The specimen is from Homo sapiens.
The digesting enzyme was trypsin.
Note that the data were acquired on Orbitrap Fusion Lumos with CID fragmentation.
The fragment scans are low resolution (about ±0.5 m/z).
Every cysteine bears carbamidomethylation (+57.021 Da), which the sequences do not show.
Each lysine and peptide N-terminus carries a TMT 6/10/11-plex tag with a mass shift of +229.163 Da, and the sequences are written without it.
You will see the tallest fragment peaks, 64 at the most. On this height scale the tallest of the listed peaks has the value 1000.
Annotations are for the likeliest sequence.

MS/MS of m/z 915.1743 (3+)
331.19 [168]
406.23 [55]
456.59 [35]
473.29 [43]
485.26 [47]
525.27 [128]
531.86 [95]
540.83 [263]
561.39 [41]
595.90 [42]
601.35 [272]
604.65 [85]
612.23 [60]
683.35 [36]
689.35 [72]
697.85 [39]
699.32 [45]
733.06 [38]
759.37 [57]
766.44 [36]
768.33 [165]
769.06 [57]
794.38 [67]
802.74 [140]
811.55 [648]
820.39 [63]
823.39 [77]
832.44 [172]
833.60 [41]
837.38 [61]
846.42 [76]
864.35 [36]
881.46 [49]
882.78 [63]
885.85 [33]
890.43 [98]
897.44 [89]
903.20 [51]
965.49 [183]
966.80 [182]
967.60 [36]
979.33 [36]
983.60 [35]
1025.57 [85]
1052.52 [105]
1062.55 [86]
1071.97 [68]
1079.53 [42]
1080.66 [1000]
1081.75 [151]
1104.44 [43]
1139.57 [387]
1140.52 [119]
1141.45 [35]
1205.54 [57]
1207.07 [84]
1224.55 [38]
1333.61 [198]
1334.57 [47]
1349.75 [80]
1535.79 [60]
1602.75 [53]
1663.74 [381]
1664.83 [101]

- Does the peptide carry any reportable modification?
  No.

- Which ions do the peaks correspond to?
  m/z 601.35: y3
m/z 811.55: y5
m/z 406.23: y5(2+)
m/z 983.60: y7
m/z 1080.66: y8
m/z 540.83: y8(2+)
m/z 697.85: y11(2+)
m/z 802.74: y13(2+)
m/z 846.42: y14(2+)
m/z 890.43: y15(2+)
m/z 1207.07: y22(2+)
m/z 331.19: b1
m/z 485.26: b3
m/z 766.44: b6
m/z 837.38: b7
m/z 965.49: b8
m/z 1052.52: b9
m/z 1139.57: b10
m/z 1349.75: b12
m/z 733.06: b13(2+)
m/z 1535.79: b14
m/z 768.33: b14(2+)
m/z 1663.74: b15
m/z 832.44: b15(2+)
m/z 966.80: b18(2+)
m/z 1071.97: b20(2+)
m/z 1062.55: y8-18
m/z 759.37: b14-18(2+)
m/z 823.39: b15-18(2+)
m/z 1140.52: b10 13C
m/z 1664.83: b15 13C

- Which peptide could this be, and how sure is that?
  TPGPPSAQSSPIDAQPATPLPQK
P(correct): 99%
Also possible: -

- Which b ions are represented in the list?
  b1, b3, b6, b7, b8, b9, b10, b12, b13, b14, b15, b18 and b20.

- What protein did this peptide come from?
  Synaptojanin-1 (SYNJ1, O43426), residues 1075 to 1097.

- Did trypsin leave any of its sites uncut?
  No missed cleavages.

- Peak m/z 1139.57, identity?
  mz=1139.57; ion=b10; description=the first 10 residues (TPGPPSAQSS), charge 1+